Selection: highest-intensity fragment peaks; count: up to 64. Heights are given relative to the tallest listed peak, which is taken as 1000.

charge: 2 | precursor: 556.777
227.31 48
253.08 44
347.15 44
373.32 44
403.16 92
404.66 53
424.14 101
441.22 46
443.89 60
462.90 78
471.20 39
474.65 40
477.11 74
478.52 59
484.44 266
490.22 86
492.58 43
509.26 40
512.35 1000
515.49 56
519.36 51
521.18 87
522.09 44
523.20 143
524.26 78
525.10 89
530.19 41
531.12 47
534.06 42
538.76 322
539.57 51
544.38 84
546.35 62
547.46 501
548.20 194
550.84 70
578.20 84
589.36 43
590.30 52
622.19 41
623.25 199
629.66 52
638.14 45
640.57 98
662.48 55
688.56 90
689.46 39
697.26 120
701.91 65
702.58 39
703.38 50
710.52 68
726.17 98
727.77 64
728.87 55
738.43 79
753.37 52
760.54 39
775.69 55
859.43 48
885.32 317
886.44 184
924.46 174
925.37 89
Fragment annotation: 403.16 (y4+), 490.22 (y5+), 662.48 (y7+), 623.25 (b6+), 924.46 (b9+), 547.46 (prec-H2O++), 925.37 (b9+ isotope)
Rank 1: YESATASTLVA, 90%
Modifications: none | Chemical formula: C48H77N11O19 | Monoisotopic mass: 1111.5397 Da | Intensity explained: 18% | Backbone bonds with an ion: 4 of 10

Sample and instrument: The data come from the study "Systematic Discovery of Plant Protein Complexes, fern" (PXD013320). Organism(s): Ceratopteris richardii. Sample details: run type: fraction series; material: frond extract; extract: native extract, size exclusion chromatography. Proteins were cut into peptides with trypsin. The experiment used Orbitrap Fusion as its mass spectrometer. Low-resolution MS/MS; allow 0.5 m/z on fragment masses.